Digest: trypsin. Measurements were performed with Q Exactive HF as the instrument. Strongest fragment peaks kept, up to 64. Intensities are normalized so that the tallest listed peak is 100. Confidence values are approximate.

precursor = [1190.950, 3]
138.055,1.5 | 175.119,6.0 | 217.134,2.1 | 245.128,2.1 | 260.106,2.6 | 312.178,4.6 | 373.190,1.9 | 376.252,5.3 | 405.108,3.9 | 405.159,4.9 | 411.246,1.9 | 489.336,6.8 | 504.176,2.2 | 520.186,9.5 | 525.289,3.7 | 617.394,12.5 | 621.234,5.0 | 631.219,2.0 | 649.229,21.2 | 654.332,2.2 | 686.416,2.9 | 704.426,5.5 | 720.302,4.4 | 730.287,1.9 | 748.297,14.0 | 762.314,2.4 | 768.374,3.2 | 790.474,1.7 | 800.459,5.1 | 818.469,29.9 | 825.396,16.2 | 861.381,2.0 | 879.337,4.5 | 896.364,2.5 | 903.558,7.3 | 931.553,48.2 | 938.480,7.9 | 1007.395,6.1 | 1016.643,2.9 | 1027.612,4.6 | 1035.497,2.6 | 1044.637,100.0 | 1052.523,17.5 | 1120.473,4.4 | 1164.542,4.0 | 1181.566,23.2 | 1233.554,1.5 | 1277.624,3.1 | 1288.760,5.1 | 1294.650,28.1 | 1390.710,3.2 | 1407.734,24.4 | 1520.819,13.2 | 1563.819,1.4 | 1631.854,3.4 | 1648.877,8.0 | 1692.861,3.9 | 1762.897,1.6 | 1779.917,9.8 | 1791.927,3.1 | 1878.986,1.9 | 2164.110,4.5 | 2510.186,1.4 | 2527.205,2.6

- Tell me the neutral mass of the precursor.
  3569.828 Da, found by subtracting 1.00728 from the m/z and multiplying the difference by 3.

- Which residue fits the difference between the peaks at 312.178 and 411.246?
  The two peaks differ by 99.068; this matches valine (V), residue mass 99.068.

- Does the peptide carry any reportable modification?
  Yes, as follows: a TMTpro tag on the N-terminus and carbamidomethylation on C10.

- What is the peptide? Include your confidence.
  (tmtpro)-ALQSNILPFC(cam)DEVMQLLLENLGNENVHR
Confidence: almost certain, 99%
Could also be: none

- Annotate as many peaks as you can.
  1044.637  b7
931.553  b6
818.469  b5
1294.650  y11
1407.734  y12
1181.566  y10
649.229  int. PFC(cam)DE
1052.523  y9
825.396  y7
748.297  int. PFC(cam)DEV
1520.819  y13
617.394  b3
1779.917  y15
520.186  int. PFC(cam)D
1648.877  y14
938.480  y8
903.558  a6
489.336  b2
175.119  y1
704.426  b4
376.252  b1
1288.760  b9
800.459  b5-H2O
405.159  int. PFC(cam)
1027.612  b7-NH3
312.178  y2
2164.110  b16
1164.542  y10-NH3
1692.861  b12
405.108  int. C(cam)DE
525.289  y4
1631.854  y14-NH3
768.374  y6
1390.710  y12-NH3
1791.927  b13
1277.624  y11-NH3
1016.643  a7
686.416  b4-H2O
1035.497  y9-NH3
2527.205  y21
260.106  int. MQ
654.332  y5
504.176  int. C(cam)DEV
217.134  int. PF-CO
245.128  int. PF
373.190  int. MQL
1878.986  y16
411.246  y3
790.474  a5
1762.897  y15-NH3
2510.186  y21-NH3
1563.819  b11

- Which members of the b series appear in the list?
  b1, b2, b3, b4, b5, b6, b7, b9, b11, b12, b13 and b16.

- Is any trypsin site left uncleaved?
  No missed cleavages.

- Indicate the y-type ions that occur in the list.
  y1, y2, y3, y4, y5, y6, y7, y8, y9, y10, y11, y12, y13, y14, y15, y16 and y21.

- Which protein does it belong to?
  Importin subunit beta-1 (Kpnb1, P52296), residues 679 to 706.